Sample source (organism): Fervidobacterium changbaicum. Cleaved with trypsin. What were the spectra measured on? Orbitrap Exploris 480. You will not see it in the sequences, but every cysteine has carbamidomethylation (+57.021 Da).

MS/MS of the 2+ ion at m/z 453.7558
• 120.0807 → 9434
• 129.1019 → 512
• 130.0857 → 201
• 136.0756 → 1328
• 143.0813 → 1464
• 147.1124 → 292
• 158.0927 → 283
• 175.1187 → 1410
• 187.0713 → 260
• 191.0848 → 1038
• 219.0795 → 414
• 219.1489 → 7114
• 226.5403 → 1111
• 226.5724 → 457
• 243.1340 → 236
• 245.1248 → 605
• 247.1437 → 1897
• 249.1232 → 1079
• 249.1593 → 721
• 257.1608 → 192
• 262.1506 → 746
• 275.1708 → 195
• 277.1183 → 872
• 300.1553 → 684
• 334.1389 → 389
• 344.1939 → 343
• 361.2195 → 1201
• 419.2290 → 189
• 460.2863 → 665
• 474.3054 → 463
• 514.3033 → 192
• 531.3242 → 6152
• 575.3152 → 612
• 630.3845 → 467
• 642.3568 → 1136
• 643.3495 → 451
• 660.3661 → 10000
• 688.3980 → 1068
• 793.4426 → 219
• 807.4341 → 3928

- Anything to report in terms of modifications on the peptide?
  No modifications to list.

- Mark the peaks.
  175.1187 = y1 +R, 262.1506 = y2 +S, 361.2195 = y3 +V, 474.3054 = y4 +L, 531.3242 = y5 +G, 660.3661 = y6 +E, 807.4341 = y7 +F, 247.1437 = b2 +VF, 158.0927 = y1-NH3, 245.1248 = y2-NH3, 344.1939 = y3-NH3, 257.1608 = y5-H2O^2, 642.3568 = y6-H2O, 219.1489 = a2, 187.0713 = int(EG), 249.1232 = int(FE-CO), 277.1183 = int(FE), 300.1553 = int(EGL), 334.1389 = int(FEG), 120.0807 = immonium F

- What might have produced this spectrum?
  VFEGLVSR
Probability: 0.99

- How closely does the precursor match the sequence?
  The m/z should be 453.7558 in theory, so the error is 0.0 ppm.